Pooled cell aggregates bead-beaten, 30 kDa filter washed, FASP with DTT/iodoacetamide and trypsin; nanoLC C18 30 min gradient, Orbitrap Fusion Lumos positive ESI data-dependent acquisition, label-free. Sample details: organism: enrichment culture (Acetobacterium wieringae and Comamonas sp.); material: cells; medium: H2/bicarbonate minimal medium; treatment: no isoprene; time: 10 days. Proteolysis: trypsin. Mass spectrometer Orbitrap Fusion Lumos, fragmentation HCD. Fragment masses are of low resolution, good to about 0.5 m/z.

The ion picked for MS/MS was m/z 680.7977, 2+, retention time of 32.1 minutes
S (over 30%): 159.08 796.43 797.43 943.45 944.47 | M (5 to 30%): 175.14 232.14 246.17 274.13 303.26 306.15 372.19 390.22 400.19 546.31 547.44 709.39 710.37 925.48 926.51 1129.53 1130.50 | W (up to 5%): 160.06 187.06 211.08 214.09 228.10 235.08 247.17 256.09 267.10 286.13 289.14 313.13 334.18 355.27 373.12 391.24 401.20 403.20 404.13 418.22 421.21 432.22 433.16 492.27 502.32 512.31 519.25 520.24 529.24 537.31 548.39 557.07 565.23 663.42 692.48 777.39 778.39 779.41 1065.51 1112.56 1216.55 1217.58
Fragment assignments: y7 = 943.45, y6 = 796.43, y7 M+1 = 944.47, y6 M+1 = 797.43, immonium W = 159.08, y5 = 709.39, y4 = 546.31, y8 = 1129.53, y2 = 303.26, b4-H2O = 400.19, a4 = 390.22, y5 M+1 = 710.37, y7-H2O = 925.48, y8 M+1 = 1130.50, y1 = 175.14, b3 = 232.14, y6-NH3 = 779.41, y3 = 432.22, y6-H2O = 778.39, a5 = 537.31, b4 = 418.22, y4-NH3 = 529.24, y2-NH3 = 286.13, y8-NH3 = 1112.56, y9 = 1216.55, b3-H2O = 214.09, y9 M+1 = 1217.58, y3 M+1 = 433.16
Proposed peptide: SGSWFSYNEQR 99%
Chemical formula: C60H81N17O20 | Precursor mass error: -2.6 ppm | Share of listed intensity explained: 79% | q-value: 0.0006 | Order taken from the database: S1-G2